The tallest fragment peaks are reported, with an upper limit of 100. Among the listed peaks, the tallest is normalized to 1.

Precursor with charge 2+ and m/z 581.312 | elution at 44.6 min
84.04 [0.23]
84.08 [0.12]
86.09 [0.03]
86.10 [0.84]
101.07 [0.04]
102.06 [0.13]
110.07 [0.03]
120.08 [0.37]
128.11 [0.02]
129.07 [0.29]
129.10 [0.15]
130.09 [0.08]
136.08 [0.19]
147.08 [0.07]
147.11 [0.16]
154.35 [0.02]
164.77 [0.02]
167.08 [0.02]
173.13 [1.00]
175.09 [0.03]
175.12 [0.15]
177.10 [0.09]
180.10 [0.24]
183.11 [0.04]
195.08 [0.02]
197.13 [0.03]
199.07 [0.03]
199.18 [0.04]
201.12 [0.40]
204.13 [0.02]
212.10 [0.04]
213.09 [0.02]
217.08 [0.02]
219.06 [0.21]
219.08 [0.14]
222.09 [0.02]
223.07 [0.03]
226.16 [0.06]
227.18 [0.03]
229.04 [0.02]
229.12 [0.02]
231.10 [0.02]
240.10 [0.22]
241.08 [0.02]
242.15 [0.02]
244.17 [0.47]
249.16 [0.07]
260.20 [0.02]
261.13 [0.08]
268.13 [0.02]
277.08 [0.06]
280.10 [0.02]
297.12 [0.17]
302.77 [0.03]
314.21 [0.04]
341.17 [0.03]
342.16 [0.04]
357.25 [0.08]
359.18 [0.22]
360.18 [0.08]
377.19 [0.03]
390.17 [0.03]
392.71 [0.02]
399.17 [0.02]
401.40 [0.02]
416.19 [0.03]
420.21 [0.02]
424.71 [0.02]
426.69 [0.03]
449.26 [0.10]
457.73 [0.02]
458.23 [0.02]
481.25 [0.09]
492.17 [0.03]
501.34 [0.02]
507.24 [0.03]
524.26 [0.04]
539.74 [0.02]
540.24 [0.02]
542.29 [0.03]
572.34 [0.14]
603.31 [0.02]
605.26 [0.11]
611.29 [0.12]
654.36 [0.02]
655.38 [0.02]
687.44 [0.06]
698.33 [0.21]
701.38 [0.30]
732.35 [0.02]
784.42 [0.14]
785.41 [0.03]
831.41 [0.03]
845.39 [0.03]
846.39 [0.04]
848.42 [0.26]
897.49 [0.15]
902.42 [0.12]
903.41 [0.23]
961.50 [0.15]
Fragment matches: y1 +K 147.11; y2 +P 244.17; y3 +L 357.25; y5 +SQ 572.34; y6 +E 701.38; y7 +M(ox) 848.42; y7^2+ 424.71; y8 +I 961.50; y8^2+ 481.25; b2 +SI 201.12; b3 +I 314.21; y1-H2O 129.10; y1-NH3 130.09; y2-H2O 226.16; y7-CH4SO 784.42; y7-CH4SO^2+ 392.71; y8-CH4SO^2+ 449.26; b2-H2O 183.11; a2 173.13; int ES-H2O 199.07; int II-CO 199.18; int ES 217.08; int II 227.18; int QL 242.15; int IM(ox) 261.13; int M(ox)E 277.08; int IM(ox)E 390.17; int ESQL 458.23; E-H2O immonium 84.04; K-NH3 immonium 84.08; L/I immonium 86.10; Q immonium 101.07; E immonium 102.06
Top candidate: SIIM(ox)ESQLPK
Probability: 0.99
Modifications: oxidation on M4
Molecular formula: C50H88N12O17S
Calculated mass: 1160.6111 Da
Matched intensity: 54%
Backbone bonds with an ion: 7 of 9
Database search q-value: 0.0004
Order taken from the database: S1-I2, S6-Q7

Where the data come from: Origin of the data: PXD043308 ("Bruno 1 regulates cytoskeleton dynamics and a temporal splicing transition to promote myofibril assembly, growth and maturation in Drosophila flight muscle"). Origin (species): Drosophila melanogaster. Sample details: material: flight muscle. Proteolysis: trypsin. Setup: Q Exactive HF, HCD.